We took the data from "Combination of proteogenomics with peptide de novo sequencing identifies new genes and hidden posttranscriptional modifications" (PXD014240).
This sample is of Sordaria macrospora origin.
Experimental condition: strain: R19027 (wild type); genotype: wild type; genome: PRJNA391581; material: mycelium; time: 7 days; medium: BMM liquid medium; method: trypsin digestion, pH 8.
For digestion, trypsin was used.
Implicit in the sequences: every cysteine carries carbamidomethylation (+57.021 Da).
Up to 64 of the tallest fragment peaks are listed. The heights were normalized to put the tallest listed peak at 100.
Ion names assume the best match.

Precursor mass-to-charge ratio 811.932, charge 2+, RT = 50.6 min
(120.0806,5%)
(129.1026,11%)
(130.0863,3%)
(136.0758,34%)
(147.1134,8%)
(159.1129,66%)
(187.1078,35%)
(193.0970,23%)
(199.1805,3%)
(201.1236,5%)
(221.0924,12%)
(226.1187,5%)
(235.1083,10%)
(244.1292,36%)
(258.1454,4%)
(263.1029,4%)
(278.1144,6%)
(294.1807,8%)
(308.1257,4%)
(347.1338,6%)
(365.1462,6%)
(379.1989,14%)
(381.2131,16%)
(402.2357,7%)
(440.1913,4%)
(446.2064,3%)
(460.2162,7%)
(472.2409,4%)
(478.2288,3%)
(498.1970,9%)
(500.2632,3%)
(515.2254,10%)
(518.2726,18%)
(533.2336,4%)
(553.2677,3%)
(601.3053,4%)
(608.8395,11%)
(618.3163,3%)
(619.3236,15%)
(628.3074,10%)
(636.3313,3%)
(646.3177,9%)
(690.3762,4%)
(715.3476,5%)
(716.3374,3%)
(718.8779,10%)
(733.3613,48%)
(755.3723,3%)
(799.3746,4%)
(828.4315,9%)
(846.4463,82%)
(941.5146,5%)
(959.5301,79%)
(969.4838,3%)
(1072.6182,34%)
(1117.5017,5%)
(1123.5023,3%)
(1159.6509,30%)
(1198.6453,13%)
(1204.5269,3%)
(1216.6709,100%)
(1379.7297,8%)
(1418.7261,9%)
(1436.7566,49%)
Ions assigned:
  147.1134 y1
  294.1807 y2
  381.2131 y3
  518.2726 y4
  619.3236 y5
  733.3613 y6
  846.4463 y7
  959.5301 y8
  1072.6182 y9
  1159.6509 y10
  1216.6709 y11
  608.8395 y11^2
  1379.7297 y12
  690.3762 y12^2
  1436.7566 y13
  718.8779 y13^2
  187.1078 b2
  244.1292 b3
  129.1026 y1-H2O
  130.0863 y1-NH3
  500.2632 y4-H2O
  601.3053 y5-H2O
  715.3476 y6-H2O
  716.3374 y6-NH3
  828.4315 y7-H2O
  941.5146 y8-H2O
  1198.6453 y11-H2O
  1418.7261 y13-H2O
  226.1187 b3-H2O
  446.2064 b5-H2O
  533.2336 b6-H2O
  646.3177 b7-H2O
  159.1129 a2
  193.0970 internal GY-CO
  201.1236 internal SL
  221.0924 internal GY
  235.1083 internal SF
  258.1454 internal GSL
  278.1144 internal GYG
  308.1257 internal YGS
  365.1462 internal GYGS
  440.1913 internal NTHS
  120.0806 imm F
  136.0758 imm Y
Match: SVGYGSLIINTHSFK
Probability correct: 0.99
Formula: C74H115N19O22 | Bonds covered: 13 of 14 | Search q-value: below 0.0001 | Protein match: FAD-binding PCMH-type domain-containing protein (SMACR_06795, A0A8S8ZPL7) | Protein positions: 240-254 | Organism: Sordaria macrospora | Measured neutral mass: 1621.849 Da